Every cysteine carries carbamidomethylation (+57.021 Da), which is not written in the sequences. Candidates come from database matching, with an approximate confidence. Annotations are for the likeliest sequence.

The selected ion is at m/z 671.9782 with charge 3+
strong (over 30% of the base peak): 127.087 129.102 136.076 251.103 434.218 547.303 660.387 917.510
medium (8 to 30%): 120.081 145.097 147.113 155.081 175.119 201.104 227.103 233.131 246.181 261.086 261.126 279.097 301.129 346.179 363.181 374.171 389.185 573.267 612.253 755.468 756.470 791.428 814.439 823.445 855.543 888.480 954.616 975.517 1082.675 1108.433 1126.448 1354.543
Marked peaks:
  547.30 y5
  434.22 y4
  660.39 y6
  136.08 imm Y
  127.09 a2
  1354.54 b11
  363.18 y3
  791.43 y7
  1126.45 b9
  175.12 y1
  155.08 b2
  888.48 y8
  612.25 b10++
  227.10 PQ(+0.98) internal
  1108.43 b9-H2O
  975.52 y9
  301.13 YH internal
Rank 1: GPQ(+0.98)YYHYESPMILAMGR
Assignment confidence: 0.90
Theoretical neutral mass: 2012.9125 Da
Share of listed intensity explained: 55%
Bonds covered: 9 of 16
Measured neutral mass: 2012.913 Da
Residues the ladder does not order: G1-P2, Q3-E8, M15-G16

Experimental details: organism=Dicentrarchus labrax. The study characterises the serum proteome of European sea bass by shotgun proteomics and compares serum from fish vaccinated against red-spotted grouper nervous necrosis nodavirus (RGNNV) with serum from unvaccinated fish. Proteolysis was carried out with trypsin. Run on Orbitrap Exploris 480.